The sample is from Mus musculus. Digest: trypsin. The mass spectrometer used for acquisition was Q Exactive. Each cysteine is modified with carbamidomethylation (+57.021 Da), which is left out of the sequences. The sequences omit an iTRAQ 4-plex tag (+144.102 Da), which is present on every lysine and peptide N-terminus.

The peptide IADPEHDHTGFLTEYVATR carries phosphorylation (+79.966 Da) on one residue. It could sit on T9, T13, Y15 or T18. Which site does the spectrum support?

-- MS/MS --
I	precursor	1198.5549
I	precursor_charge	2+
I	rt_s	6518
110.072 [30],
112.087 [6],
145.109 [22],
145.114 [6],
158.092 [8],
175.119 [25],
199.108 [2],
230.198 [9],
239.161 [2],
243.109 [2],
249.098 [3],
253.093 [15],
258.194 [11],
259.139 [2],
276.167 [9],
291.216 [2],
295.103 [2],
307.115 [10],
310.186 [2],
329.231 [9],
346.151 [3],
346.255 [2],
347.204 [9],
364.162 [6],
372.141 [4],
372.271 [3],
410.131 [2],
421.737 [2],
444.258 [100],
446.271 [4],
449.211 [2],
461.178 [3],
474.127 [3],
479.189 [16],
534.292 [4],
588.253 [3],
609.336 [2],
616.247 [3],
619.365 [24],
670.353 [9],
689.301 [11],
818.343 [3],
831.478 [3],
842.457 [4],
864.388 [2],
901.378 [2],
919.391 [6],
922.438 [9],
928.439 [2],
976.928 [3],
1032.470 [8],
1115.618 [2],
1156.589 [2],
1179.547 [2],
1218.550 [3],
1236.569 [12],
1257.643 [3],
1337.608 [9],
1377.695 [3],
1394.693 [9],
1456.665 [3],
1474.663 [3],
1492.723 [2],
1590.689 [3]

Localized to Y15: IADPEHDHTGFLTEY[Phospho]VATR. The evidence from y5 at 689.301 and y6 at 818.343 fits Y15 and not T13. The fragment evidence, y2 at 276.167, y3 at 347.204 and y4 at 446.271, agrees with Y15 but not with T18. The ion evidence from y5 at 689.301, y8 at 1032.470 and y10 at 1236.569 matches a modified Y15 and not a modification on T9.

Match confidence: almost certain, 99%
Matched peaks: 444.258: b3, 110.072: H immonium, 175.119: y1, 145.109: tag ion, 479.189: internal-DPEH, 253.093: internal-HD, 1236.569: y10, 258.194: b1, 689.301: y5, 329.231: b2, 922.438: b7, 347.204: y3, 670.353: b5, 230.198: a1, 1337.608: y11, 276.167: y2, 1032.470: y8, 158.092: y1-NH3, 364.162: internal-PEH, 919.391: y7, 112.087: R-NH3 immonium, 446.271: y4, 818.343: y6, 1474.663: y12, 976.928: y16++, 616.247: internal-PEHDH, 474.127: internal-TEY[Phospho], 1456.665: y12-H2O, 346.151: internal-PEH-H2O, 1218.550: y10-H2O, 1179.547: y9, 901.378: y7-H2O, 259.139: y2-NH3